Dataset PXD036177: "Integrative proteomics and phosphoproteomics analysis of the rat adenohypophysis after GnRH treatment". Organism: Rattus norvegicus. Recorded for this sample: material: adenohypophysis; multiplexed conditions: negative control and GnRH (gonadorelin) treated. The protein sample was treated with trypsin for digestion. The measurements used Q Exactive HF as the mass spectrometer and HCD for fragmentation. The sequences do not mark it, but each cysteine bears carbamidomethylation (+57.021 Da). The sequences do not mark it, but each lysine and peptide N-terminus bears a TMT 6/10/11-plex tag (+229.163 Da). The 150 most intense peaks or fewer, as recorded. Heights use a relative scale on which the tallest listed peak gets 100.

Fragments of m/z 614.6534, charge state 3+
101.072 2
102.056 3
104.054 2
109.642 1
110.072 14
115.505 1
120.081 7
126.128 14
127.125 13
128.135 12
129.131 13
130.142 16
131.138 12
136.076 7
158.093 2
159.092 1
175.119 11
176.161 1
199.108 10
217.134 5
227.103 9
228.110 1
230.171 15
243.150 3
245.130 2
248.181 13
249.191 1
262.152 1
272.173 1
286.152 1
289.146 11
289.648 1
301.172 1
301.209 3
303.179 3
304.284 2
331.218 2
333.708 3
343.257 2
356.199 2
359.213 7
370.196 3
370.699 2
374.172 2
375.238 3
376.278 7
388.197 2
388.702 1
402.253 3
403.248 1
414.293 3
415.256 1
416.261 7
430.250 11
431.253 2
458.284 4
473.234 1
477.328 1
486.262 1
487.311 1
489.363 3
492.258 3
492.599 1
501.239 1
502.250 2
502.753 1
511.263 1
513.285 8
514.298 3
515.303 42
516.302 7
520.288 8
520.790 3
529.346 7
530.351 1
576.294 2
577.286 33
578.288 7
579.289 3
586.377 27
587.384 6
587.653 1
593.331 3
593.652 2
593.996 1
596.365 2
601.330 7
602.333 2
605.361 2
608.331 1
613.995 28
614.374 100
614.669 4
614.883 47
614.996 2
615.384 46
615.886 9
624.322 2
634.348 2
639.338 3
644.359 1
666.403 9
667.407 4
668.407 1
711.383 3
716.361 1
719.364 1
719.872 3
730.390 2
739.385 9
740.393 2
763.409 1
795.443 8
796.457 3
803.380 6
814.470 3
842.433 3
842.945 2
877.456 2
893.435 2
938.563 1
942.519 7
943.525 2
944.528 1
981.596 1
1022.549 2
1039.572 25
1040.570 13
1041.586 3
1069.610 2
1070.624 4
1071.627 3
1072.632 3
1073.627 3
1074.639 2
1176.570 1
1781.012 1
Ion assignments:
* 175.119 = y1
* 303.179 = y2
* 416.261 = y3
* 529.346 = y4
* 666.403 = y5
* 333.708 = y5++
* 795.443 = y6
* 942.519 = y7
* 1039.572 = y8
* 520.288 = y8++
* 359.213 = b1
* 430.250 = b2
* 577.286 = b3
* 803.380 = b5
* 158.093 = y1-NH3
* 286.152 = y2-NH3
* 1022.549 = y8-NH3
* 576.294 = y9-NH3++
* 513.285 = b3-CH4SO
* 739.385 = b5-CH4SO
* 331.218 = a1
* 402.253 = a2
* 374.172 = int. EPF
* 101.072 = immonium Q
* 102.056 = immonium E
* 104.054 = immonium M
* 110.072 = immonium H
* 120.081 = immonium F
* 230.171 = cleaved tag
* 126.128 = tag reporter
* 127.125 = tag reporter
* 128.135 = tag reporter
* 129.131 = tag reporter
* 130.142 = tag reporter
* 131.138 = tag reporter
* 431.253 = b2 M+1
* 520.790 = y8++ M+1
* 530.351 = y4 M+1
* 578.288 = b3 M+1
* 579.289 = b3 M+2
* 667.407 = y5 M+1
* 668.407 = y5 M+2
* 740.393 = b5-CH4SO M+1
* 943.525 = y7 M+1
* 944.528 = y7 M+2
* 1040.570 = y8 M+1
Likeliest peptide: EAM[+15.9949]PEPFEHLLQR, 0.99
Calculated monoisotopic mass: 1840.9345 Da | Intensity explained: 39% | Protein match: Protachykinin-1 (Tac1, P06767) | Location: 42-54 | Measured neutral mass: 1840.938 Da | Order taken from the database: P4-E5